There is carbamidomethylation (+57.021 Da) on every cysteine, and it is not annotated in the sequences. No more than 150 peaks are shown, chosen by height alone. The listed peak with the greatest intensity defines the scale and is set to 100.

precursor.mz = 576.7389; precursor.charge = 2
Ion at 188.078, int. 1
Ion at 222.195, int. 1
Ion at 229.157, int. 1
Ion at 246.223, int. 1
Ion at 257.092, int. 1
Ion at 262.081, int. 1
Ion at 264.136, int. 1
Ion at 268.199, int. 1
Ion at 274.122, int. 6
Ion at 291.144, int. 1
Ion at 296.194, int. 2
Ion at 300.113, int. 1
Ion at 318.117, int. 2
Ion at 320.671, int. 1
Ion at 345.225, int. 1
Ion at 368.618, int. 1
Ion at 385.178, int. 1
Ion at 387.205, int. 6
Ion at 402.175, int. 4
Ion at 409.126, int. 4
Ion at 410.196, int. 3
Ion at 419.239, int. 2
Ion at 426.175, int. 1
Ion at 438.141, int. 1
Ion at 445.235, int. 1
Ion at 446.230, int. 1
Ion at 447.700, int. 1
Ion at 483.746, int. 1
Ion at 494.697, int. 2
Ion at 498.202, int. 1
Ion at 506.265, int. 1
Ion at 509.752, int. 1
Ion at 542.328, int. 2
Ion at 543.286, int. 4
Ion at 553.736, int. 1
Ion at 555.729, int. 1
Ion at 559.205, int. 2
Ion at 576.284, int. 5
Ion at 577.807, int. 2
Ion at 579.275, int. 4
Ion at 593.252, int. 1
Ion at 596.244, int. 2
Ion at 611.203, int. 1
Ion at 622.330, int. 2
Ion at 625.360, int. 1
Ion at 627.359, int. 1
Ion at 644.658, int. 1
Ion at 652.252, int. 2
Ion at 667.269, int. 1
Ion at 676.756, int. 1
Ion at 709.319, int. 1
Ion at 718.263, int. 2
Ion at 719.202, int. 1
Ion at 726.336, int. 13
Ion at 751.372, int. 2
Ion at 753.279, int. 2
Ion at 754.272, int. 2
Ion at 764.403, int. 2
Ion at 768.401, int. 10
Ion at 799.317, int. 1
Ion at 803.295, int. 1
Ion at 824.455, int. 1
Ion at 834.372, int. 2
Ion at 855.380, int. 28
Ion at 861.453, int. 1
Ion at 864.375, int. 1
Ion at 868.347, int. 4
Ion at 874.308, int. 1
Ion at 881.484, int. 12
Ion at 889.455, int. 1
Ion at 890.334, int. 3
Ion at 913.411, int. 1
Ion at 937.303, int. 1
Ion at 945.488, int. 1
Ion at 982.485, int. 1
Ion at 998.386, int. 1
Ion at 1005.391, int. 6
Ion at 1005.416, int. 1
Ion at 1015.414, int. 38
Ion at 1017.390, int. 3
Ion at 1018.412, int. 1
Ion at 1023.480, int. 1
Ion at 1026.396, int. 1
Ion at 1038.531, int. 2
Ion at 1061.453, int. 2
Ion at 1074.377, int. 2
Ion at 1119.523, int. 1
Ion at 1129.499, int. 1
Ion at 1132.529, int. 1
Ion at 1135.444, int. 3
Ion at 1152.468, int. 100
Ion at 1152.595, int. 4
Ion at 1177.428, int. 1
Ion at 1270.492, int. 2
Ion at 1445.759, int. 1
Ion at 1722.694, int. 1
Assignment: HCEFCRPF
Certainty: confident
Modified residues: only the fixed ones
Molecular formula: C50H69N15O13S2
Backbone bonds with an ion: 6 of 7
Protein's organism: Mus musculus
Precursor neutral mass: 1151.463 Da
Specificity: one end was not made by the enzyme
Order not fixed by the main ion series: P7-F8
Assignments:
parent	1152.468
y7	1015.414
y6	855.380
y5	726.336
y4	579.275
b3-H2O	409.126
b6	890.334
y3	419.239
internal EFCR	593.252
y7-NH3	998.386
y5-NH3	709.319

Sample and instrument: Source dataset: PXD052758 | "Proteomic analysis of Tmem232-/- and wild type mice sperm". The sample under study is from Mus musculus. Sample conditions: material: sperm from caudal epididymis; time: 8 weeks old; multiplexed genotypes: Tmem232 knockout and wild type. For digestion, trypsin was used. What were the spectra measured on? timsTOF Pro. Where isotope peaks gave a fragment's charge, it was converted to its singly charged m/z.